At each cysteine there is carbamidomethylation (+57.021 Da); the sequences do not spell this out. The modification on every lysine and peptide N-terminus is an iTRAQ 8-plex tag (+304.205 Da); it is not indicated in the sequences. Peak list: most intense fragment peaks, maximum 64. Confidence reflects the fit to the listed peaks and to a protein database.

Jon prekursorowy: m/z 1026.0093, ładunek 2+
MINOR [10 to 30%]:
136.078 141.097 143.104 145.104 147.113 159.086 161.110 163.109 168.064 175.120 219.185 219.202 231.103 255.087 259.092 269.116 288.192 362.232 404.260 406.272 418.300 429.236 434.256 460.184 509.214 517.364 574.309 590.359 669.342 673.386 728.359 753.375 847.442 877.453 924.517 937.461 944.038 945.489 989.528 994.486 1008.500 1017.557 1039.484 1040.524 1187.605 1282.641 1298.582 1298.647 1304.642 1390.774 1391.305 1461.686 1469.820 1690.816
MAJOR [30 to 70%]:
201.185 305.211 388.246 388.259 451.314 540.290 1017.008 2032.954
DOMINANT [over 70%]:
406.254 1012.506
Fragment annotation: 175.120 [y(1)+] | 540.290 [y(4)+] | 669.342 [y(5)+] | 1012.506 [y(8)+] | 1298.582 [y(11)+] | 1461.686 [y(12)+] | 406.254 [b(1)+] | 1039.484 [b(7)+] | 994.486 [y(8)-H2O+] | 1017.008 [precursor-H2O++] | 136.078 [immonium Y] | 305.211 [whole tag]
Best match: TPSYGNDTLEEFFAR
Reliability: confident
PTMs: only the fixed ones
Error: +4.4 ppm
Intensity explained: 29%
Bond coverage: 7 of 14
Observed mass: 2050.004 Da

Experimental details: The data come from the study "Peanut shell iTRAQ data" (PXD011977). The sample was taken from Arachis hypogaea. The sample: run type: fraction series; material: shell; extract: high-pH reversed-phase peptide fraction; itraq channels: mixed treatment conditions. Proteins were cut into peptides with trypsin. These spectra were measured on TripleTOF 5600.